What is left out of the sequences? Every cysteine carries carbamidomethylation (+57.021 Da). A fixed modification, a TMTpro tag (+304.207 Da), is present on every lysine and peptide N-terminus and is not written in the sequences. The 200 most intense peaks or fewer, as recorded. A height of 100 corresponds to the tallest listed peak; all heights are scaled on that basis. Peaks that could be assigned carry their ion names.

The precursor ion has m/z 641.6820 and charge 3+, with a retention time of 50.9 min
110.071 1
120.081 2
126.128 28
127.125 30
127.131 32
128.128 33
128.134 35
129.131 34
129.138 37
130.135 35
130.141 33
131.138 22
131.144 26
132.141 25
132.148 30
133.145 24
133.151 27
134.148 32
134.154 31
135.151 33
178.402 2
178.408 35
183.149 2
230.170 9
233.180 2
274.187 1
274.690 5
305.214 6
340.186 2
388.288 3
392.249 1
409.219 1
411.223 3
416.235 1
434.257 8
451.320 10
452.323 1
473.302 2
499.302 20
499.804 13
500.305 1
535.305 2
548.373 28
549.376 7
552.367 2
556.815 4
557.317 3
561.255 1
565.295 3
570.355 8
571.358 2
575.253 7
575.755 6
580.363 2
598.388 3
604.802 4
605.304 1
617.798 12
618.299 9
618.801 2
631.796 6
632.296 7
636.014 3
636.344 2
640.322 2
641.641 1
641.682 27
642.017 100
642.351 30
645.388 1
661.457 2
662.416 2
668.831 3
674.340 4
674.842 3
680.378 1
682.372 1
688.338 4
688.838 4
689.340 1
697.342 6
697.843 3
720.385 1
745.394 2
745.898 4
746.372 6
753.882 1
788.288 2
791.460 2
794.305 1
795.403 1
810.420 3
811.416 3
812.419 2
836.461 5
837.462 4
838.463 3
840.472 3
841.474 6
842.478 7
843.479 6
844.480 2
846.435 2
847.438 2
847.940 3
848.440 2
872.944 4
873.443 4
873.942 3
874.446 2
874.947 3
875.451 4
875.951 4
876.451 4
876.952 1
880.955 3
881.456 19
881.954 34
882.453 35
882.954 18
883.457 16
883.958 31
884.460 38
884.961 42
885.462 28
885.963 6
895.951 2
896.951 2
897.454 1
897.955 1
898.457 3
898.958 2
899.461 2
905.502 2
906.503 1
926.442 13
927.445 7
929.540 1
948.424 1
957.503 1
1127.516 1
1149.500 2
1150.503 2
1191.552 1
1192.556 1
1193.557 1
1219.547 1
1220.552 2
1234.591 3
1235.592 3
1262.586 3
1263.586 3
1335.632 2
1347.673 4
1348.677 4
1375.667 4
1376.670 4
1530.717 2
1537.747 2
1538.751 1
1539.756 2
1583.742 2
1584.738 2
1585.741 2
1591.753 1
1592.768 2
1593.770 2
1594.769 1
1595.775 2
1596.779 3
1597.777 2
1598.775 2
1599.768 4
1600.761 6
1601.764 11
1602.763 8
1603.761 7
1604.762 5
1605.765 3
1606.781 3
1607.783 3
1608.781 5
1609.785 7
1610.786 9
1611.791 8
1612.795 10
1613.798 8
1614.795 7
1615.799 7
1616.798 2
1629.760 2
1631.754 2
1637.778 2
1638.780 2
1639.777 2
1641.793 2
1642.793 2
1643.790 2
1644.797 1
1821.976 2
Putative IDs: no reliable match
Measured neutral mass: 1922.024 Da

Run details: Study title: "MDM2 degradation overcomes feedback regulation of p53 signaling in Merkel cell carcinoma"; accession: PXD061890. The sample material stems from Homo sapiens. The digestion used trypsin. MS/MS on Orbitrap Fusion Lumos, fragmentation by HCD.